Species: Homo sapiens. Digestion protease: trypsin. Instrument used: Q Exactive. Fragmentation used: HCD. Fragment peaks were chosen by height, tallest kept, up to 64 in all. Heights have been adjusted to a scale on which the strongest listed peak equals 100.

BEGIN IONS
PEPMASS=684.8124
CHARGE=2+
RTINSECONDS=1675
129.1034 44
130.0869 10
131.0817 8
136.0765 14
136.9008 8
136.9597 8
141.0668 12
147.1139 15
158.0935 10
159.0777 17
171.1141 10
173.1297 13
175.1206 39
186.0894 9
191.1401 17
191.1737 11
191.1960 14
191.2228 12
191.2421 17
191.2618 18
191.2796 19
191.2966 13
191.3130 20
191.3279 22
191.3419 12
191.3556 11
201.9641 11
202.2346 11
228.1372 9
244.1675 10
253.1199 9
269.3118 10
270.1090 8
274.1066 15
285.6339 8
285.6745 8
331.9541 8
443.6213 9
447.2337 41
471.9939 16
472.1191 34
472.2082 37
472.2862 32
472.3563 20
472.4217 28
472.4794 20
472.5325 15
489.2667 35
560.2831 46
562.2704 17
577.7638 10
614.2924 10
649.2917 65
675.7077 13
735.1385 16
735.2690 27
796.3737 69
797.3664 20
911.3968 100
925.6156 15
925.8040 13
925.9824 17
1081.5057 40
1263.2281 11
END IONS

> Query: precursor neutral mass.
Subtract 1.00728 from the m/z and multiply the result by 2: 1367.610 Da.

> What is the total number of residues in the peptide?
It has 13 residues.

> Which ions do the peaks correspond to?
y1 +R = 175.1206, y4 +TNG = 447.2337, y5 +D = 562.2704, y6 +S = 649.2917, y7 +F = 796.3737, y8 +D = 911.3968, y10 +GL = 1081.5057, b2 +AS = 159.0777, y1-17 = 158.0935, b2-18 = 141.0668, b3-18 = 270.1090, a2 = 131.0817, SEG internal = 274.1066

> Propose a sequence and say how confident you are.
ASEGLDFSDTNGR
Confidence: 0.99

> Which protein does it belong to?
Regulator of telomere elongation helicase 1 (RTEL1, Q9NZ71), residues 627 to 639.

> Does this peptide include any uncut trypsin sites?
It has none.